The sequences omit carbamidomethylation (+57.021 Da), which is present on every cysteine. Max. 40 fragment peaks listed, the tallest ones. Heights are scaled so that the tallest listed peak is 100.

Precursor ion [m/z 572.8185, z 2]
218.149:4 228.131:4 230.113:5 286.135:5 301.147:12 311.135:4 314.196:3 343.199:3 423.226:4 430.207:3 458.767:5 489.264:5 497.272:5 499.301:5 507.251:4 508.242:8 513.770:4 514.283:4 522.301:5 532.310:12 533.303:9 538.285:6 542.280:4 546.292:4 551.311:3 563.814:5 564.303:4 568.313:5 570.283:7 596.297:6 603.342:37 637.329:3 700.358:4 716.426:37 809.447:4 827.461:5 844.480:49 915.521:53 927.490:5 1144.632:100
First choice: TQAQLAADKAK (confidence 99%)
Mods: none; Precursor error: -2.0 ppm; Protein: Protein involved in gliding motility SprD (SAMN05444388_108159, A0A1M5RII7); Position in protein: 473-483; Precursor neutral mass: 1143.622 Da
Peak assignments: 218.149 (y2), 532.310 (y5), 603.342 (y6), 716.426 (y7), 844.480 (y8), 915.521 (y9), 522.301 (y10^2+), 230.113 (b2), 301.147 (b3), 927.490 (b9), 827.461 (y8-NH3), 596.297 (b6-NH3), 563.814 (prec-H2O^2+), 564.303 (prec-NH3^2+), 1144.632 (prec)

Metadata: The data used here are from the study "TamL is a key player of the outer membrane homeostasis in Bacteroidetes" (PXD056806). The sample was obtained from Flavobacterium johnsoniae. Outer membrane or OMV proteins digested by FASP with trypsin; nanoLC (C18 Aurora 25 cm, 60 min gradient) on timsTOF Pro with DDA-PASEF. Experimental condition: medium: CYE medium. Digestion: trypsin. The instrument in this experiment was timsTOF Pro.